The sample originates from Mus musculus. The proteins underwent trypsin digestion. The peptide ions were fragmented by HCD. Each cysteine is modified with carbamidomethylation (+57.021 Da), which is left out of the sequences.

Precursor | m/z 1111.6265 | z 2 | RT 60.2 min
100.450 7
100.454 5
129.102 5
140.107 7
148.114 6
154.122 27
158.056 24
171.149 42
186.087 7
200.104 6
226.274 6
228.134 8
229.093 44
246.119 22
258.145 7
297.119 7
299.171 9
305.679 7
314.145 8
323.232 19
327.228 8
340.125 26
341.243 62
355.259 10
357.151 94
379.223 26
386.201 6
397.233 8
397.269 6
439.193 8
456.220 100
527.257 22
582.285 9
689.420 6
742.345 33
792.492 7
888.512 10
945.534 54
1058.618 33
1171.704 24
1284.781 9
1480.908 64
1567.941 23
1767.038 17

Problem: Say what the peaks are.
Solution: 689.42 = y6, 888.51 = y9, 945.53 = y10, 1058.62 = y11, 1171.70 = y12, 1284.78 = y13, 1480.91 = y15, 1567.94 = y16, 1767.04 = y18, 158.06 = b1, 229.09 = b2, 357.15 = b3, 456.22 = b4, 527.26 = b5, 742.35 = b7, 129.10 = y1-H2O, 258.15 = y2-NH3, 340.13 = b3-NH3, 439.19 = b4-NH3, 186.09 = internal-GGA, 200.10 = internal-AQ, 228.13 = internal-QV, 299.17 = internal-AQV, 386.20 = internal-VAQS

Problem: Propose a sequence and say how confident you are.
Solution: [Carbamyl]-NAQVAQSPVLLLGGAASTLLQK
Confidence: good, 90%

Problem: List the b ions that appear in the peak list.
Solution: b1, b2, b3, b4, b5 and b7.

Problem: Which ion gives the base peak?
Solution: m/z 456.220 is b4: the first 4 residues (NAQV), charge 1+.

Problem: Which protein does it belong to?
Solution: 2-hydroxyacyl-CoA lyase 2 (Ilvbl, Q8BU33), residues 135 to 156.

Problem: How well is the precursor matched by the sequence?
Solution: The error is -2.1 ppm relative to the theoretical m/z of 1111.6288.